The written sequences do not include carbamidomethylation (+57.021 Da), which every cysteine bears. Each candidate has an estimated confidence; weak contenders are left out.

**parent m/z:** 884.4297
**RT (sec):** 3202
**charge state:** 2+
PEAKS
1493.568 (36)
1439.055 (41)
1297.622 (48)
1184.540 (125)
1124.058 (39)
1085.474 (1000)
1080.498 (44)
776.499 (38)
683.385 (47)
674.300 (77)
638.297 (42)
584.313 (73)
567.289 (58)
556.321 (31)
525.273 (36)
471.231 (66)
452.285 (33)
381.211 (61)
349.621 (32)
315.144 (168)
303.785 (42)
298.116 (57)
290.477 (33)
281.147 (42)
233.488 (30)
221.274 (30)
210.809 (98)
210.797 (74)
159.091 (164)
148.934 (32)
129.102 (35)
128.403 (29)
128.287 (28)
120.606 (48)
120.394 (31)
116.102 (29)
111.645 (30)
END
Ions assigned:
mz,ion
674.300,y5
1085.474,y9
1184.540,y10
1297.622,y11
471.231,b4
584.313,b5
683.385,b6
567.289,b5-17
129.102,a2
556.321,a5
315.144,WQ internal
159.091,immonium W
Likeliest peptide: GVWQLVPEANPNCQR
Probability correct: 90%
Modifications: only the fixed ones | Molecular formula: C76H118N24O23S | Theoretical neutral mass: 1766.8522 Da | Backbone bonds with an ion: 4 of 14 | Precursor neutral mass: 1766.845 Da | Stretches of unproven order: G1-Q4, P7-N10, P11-R15

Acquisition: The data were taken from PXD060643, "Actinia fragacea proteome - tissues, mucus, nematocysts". Sample species: Actinia fragacea. Proteolytic enzyme: trypsin. Acquisition details: instrument Q Exactive HF, fragmentation HCD.